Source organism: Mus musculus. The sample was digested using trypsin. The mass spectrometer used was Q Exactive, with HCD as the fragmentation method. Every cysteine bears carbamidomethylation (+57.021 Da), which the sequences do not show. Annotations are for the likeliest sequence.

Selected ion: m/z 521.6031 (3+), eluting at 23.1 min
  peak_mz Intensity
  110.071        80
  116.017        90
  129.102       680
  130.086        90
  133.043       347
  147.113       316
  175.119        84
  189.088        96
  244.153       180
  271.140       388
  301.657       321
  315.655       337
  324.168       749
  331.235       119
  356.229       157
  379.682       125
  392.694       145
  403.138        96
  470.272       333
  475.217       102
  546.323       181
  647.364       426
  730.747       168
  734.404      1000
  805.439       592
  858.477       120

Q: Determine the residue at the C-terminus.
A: Lysine, written K.

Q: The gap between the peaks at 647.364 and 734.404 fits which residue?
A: Subtraction gives 87.040, which matches the residue mass of serine (S) (87.032).

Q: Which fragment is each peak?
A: 147.11 [y1]; 331.24 [y3]; 546.32 [y5]; 647.36 [y6]; 734.40 [y7]; 805.44 [y8]; 356.23 [b2]; 470.27 [b3]; 315.66 [b4++]; 379.68 [b5++]; 129.10 [y1-H2O]; 130.09 [y1-NH3]; 189.09 [internal ST]; 403.14 [internal NCQ]; 133.04 [Imm-C(cam)]

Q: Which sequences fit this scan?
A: IK(+114.04)NCQASTSQALK [0.99]

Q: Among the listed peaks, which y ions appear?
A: y1, y3, y5, y6, y7 and y8.